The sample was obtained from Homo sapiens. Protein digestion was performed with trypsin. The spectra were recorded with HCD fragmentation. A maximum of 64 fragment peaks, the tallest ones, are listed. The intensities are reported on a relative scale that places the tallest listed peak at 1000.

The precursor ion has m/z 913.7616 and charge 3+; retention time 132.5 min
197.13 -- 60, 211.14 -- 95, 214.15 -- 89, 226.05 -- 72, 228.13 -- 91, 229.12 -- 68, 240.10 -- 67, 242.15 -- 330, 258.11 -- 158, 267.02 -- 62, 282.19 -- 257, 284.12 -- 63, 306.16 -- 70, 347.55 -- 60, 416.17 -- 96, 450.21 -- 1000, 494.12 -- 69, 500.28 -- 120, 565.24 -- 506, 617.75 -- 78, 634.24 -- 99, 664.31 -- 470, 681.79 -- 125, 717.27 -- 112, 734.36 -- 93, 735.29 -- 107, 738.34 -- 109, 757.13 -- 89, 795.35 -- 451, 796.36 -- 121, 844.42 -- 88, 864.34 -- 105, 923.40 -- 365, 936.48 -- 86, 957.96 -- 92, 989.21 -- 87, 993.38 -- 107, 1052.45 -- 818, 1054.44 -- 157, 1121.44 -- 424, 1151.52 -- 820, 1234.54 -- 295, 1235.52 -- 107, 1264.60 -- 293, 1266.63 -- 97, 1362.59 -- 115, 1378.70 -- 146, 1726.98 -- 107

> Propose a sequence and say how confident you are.
- FHMSMTEEQLQLLVEQMVDGSMR | very strong

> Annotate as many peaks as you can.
{"450.21": "y4+", "1151.52": "y10+", "1052.45": "y9+", "565.24": "y5+", "664.31": "y6+", "795.35": "y7+", "1121.44": "b9+", "923.40": "y8+", "242.15": "internal-QL", "1234.54": "b10+", "1264.60": "y11+", "258.11": "internal-EQ", "681.79": "b11++", "1362.59": "b11+", "717.27": "b6-H2O+", "738.34": "b12++", "735.29": "b6+", "993.38": "b8+", "864.34": "b7+", "634.24": "b5+", "416.17": "b3+", "214.15": "internal-QL-CO", "844.42": "b14++", "617.75": "b10++", "306.16": "y2+", "229.12": "internal-VE", "240.10": "internal-EQ-H2O"}

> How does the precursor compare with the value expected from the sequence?
With a calculated m/z of 913.7585, the error comes to +3.4 ppm.

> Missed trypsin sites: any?
No.

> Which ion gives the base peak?
The annotation at m/z 450.21 is y4+, which stands for the last 4 residues (GSMR), charge 1+.

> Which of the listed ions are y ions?
y2, y4, y5, y6, y7, y8, y9, y10 and y11.